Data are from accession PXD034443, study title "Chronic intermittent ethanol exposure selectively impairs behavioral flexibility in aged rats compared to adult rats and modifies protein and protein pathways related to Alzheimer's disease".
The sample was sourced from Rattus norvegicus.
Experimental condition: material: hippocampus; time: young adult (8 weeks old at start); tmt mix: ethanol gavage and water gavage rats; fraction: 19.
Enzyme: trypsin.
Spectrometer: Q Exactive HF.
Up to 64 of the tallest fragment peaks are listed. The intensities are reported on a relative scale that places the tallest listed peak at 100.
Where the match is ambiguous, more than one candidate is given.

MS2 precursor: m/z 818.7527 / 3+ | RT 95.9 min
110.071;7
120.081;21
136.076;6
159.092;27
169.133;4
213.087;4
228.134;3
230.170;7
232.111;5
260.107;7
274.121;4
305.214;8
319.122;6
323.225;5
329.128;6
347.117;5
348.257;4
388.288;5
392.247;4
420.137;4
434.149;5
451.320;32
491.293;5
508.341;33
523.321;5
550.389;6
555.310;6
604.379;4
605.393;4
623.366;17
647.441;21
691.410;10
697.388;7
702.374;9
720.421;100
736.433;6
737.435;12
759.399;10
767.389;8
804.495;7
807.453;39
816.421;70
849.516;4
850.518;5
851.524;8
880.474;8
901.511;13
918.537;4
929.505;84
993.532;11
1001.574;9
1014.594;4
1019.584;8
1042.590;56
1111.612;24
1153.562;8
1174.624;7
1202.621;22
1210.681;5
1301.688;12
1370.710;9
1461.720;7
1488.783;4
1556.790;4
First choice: (tmtpro)-SYFGGLLC(cam)VC(cam)WSPDGK(tmtpro) [almost certain, 99%]
Error: -0.2 ppm
Backbone bonds with an ion: 15 of 15
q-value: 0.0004
Source protein: WD repeat domain 20 (Wdr20, A0A8I6A891)
Residues: 334-349
Taxon: Rattus norvegicus
Observed mass: 2453.236 Da
Labelled peaks:
y1+ 451.320
y2+ 508.341
y3+ 623.366
y4+ 720.421
y5+ 807.453
y6+ 993.532
y7+ 1153.562
b1+ 392.247
b2+ 555.310
b3+ 702.374
b4+ 759.399
b5+ 816.421
b6+ 929.505
b7+ 1042.590
b8+ 1202.621
b9+ 1301.688
b10+ 1461.720
a6+ 901.511
a7+ 1014.594
a8+ 1174.624
PD internal 213.087
GGL internal 228.134
C(cam)V-CO internal 232.111
C(cam)V internal 260.107
LC(cam) internal 274.121
C(cam)W-CO internal 319.122
C(cam)W internal 347.117
C(cam)VC(cam) internal 420.137
C(cam)WS internal 434.149
F immonium 120.081
Y immonium 136.076
W immonium 159.092
tag ion 305.214